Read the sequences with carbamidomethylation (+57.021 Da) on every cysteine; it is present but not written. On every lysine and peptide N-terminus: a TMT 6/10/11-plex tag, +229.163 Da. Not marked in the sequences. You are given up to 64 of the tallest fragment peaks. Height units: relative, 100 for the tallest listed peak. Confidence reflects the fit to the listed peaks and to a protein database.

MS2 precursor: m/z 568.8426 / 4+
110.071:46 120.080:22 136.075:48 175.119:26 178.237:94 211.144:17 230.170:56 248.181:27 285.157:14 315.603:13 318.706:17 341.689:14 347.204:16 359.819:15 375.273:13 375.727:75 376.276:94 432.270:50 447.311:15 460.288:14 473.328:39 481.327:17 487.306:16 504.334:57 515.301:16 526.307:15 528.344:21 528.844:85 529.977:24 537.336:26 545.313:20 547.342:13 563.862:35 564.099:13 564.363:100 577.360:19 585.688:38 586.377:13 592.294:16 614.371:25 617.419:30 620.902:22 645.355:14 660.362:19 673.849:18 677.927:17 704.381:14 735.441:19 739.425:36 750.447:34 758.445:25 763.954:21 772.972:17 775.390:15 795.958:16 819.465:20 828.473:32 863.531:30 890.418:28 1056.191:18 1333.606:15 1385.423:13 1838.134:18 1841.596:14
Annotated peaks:
376.276 → y_1
504.334 → y_2
617.419 → y_3
528.844 → b_6^2+
564.363 → b_7^2+
620.902 → b_8^2+
677.927 → b_9^2+
735.441 → b_10^2+
763.954 → b_11^2+
828.473 → b_12^2+
487.306 → y_2-NH3
819.465 → b_12-H2O^2+
230.170 → cleaved tag
Suggested sequence: KVAAIDALNDGELQK - very high, 99%
Modifications: only the fixed ones; Calculated monoisotopic mass: 2271.3407 Da; Precursor mass error: +0.3 ppm; Intensity explained: 32%; Bonds covered: 9 of 14; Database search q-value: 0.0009; Observed mass: 2271.341 Da

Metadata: Organism(s): Felis catus. Recorded for this sample: material: kidney medulla. The proteins were cleaved with trypsin. Instrument for these spectra: Orbitrap Fusion Lumos.